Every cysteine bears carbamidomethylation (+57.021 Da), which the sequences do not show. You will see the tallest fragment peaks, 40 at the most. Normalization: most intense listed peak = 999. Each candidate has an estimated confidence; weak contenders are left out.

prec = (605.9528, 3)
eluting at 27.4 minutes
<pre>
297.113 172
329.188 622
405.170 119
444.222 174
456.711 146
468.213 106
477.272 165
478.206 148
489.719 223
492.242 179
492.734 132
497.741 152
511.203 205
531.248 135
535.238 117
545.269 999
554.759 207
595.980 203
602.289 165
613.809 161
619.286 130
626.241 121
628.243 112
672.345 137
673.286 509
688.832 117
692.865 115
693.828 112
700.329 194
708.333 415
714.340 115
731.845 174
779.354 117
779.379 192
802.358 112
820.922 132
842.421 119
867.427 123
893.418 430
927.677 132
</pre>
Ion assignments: 329.188 -> y3; 444.222 -> y4; 545.269 -> y5; 708.333 -> y6; 779.379 -> y7; 893.418 -> y8; 497.741 -> y9²⁺; 688.832 -> y14-NH3²⁺; 731.845 -> y15-H2O²⁺; 405.170 -> b4-H2O
Proposed peptides: {"TAYSTGGAITNAYTN[+0.9840]GPR": "fairly confident"}
PTMs: deamidation on N15
Error: -3.8 ppm
Explained intensity: 42%
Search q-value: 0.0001
Source protein: SusC-like TonB-dependent receptor (Fjoh_0403, A5FMY7)
Protein positions: 979-996
Observed mass: 1814.837 Da

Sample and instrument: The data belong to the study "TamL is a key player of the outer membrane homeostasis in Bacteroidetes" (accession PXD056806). Organism(s): Flavobacterium johnsoniae. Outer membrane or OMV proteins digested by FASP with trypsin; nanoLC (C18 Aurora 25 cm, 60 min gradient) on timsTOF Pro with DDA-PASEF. Sample conditions: medium: CYE medium. Digested with trypsin. MS used: timsTOF Pro.